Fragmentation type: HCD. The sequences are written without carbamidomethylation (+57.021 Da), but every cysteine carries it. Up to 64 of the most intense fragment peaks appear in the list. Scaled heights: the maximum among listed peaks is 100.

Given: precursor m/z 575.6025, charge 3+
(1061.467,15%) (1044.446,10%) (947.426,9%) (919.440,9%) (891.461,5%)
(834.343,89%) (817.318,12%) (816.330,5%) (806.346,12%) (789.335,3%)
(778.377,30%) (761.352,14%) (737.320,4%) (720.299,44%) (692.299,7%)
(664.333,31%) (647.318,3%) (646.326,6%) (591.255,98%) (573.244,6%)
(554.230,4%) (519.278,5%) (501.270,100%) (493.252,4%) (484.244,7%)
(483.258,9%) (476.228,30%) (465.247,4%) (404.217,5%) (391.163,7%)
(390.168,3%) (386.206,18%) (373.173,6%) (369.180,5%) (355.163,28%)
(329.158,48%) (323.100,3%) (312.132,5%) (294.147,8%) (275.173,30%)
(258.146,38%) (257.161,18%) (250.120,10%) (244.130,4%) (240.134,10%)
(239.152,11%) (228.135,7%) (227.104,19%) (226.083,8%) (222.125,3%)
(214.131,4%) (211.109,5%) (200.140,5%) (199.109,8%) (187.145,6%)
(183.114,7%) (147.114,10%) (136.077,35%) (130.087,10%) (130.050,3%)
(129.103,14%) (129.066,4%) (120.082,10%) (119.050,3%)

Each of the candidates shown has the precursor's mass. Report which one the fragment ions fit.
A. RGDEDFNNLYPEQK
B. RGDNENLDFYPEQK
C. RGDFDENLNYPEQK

Choose C, RGDFDENLNYPEQK.

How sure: 0.99
Fragment annotation: 501.27 [y4]; 591.26 [b5]; 834.34 [b7]; 329.16 [b3]; 720.30 [b6]; 258.15 [y2-17]; 136.08 [imm Y]; 664.33 [y5]; 778.38 [y6]; 275.17 [y2]; 476.23 [b4]; 355.16 [internal PEQ]; 227.10 [internal PE]; 386.21 [y3-18]; 257.16 [y2-18]; 1061.47 [b9]; 761.35 [y6-17]; 129.10 [y1-18]; 806.35 [a7]; 817.32 [b7-17]; 130.09 [y1-17]; 1044.45 [b9-17]; 147.11 [y1]; 120.08 [imm F]; 483.26 [y4-18]; 947.43 [b8]; 199.11 [internal PE-28]; 484.24 [y4-17]; 228.14 [internal NL]; 692.30 [a6]; 573.24 [b5-18]; 646.33 [y5-18]; 816.33 [b7-18]; 200.14 [internal NL-28]; 312.13 [b3-17]; 891.46 [y7]; 404.22 [y3]; 214.13 [b2]; 390.17 [internal YPE]